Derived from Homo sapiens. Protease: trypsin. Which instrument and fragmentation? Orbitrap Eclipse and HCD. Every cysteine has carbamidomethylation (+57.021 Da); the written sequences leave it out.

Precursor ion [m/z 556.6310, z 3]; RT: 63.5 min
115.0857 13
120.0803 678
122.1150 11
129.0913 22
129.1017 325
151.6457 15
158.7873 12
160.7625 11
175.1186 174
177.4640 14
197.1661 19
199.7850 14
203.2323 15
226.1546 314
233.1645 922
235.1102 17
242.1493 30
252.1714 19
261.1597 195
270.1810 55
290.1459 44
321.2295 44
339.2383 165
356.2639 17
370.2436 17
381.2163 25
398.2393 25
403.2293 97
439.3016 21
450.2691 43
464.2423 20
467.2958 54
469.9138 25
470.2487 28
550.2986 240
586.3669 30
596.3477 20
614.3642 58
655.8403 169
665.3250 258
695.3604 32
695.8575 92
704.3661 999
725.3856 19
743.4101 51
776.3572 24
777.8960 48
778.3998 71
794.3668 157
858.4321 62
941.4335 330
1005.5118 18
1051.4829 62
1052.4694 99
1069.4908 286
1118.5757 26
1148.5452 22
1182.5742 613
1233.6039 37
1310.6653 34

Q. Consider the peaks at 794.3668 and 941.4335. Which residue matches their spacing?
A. Spacing 147.0667 -> phenylalanine (F), residue mass 147.0684.

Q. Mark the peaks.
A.
120.0803: imm. F
175.1186: y1
226.1546: int. PK
233.1645: a2
242.1493: int. LQ
261.1597: b2
290.1459: y2
339.2383: int. PKL
370.2436: int. KLQ
403.2293: y3
467.2958: int. PKLQ
469.9138: y11^3+
470.2487: y11^3+ iso1
550.2986: y4
614.3642: int. PKLQF
655.8403: y10^2+
665.3250: y5
695.3604: y11-H2O^2+
695.8575: y11-NH3^2+
704.3661: y11^2+
743.4101: int. PKLQFE
776.3572: y6-H2O
777.8960: y12^2+
778.3998: y12^2+ iso1
794.3668: y6
941.4335: y7
1051.4829: y8-H2O
1052.4694: y8-NH3
1069.4908: y8
1118.5757: b9
1182.5742: y9
1310.6653: y10

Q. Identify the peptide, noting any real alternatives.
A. LFPKLQFEDFIDR
Confidence: 0.99